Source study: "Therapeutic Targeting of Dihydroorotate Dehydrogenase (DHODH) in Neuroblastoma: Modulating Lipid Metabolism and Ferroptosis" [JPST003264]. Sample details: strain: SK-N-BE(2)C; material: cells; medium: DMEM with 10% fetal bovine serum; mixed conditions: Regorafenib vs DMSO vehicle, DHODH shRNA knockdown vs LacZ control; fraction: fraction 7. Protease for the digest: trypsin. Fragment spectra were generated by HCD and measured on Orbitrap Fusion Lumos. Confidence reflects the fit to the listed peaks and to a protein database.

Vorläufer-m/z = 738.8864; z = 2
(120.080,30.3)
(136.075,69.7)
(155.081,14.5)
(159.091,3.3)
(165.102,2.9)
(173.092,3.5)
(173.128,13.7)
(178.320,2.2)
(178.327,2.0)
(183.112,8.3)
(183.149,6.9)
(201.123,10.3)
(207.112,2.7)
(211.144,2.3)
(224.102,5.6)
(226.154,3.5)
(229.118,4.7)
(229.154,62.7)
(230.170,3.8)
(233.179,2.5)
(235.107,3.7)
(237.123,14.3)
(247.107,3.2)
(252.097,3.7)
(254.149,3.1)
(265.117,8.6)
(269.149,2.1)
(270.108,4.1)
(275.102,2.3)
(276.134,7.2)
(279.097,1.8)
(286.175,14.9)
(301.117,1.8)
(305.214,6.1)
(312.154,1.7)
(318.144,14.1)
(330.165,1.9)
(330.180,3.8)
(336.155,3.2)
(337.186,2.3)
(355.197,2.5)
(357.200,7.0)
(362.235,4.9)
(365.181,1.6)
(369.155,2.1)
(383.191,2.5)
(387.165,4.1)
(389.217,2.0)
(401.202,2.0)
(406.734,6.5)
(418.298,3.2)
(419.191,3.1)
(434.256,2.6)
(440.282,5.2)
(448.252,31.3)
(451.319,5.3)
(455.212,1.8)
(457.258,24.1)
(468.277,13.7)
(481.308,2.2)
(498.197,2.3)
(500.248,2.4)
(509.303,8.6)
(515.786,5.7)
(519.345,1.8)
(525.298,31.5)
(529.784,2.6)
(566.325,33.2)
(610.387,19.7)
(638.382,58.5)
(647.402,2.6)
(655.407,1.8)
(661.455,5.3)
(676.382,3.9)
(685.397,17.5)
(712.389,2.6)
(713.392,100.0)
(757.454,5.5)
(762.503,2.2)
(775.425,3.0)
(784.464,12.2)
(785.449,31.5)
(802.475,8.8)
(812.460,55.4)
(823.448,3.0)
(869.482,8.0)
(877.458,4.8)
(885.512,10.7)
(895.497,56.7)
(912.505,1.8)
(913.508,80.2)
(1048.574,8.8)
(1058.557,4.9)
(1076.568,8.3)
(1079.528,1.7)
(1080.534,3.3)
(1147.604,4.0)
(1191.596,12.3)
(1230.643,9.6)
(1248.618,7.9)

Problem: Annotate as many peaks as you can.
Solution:
ion	m/z
y2 +PL	229.154
y3 +G	286.175
y4 +D	401.202
b1 +(+304.21)-Y	468.277
b2 +G	525.298
b3 +I	638.382
b4 +F	785.449
b5 +Q	913.508
b6 +Y	1076.568
b7 +D	1191.596
b8 +G	1248.618
y2-H2O	211.144
y4-H2O	383.191
b5-H2O	895.497
b6-H2O	1058.557
a1	440.282
a3	610.387
a4	757.454
a5	885.512
a6	1048.574
internal GP	155.081
internal DGP	270.108
internal FQ	276.134
internal YD	279.097
internal IFQ	389.217
imm F	120.080
imm Y	136.075
tag ion	305.214

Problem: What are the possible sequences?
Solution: (+304.21)-YGIFQYDGPL
Confidence: confident, 99%

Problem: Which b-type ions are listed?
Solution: b1, b2, b3, b4, b5, b6, b7 and b8.

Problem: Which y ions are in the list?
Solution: y2, y3 and y4.

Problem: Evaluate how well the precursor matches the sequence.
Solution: theoretical_mz=738.8883; error=-2.6 ppm.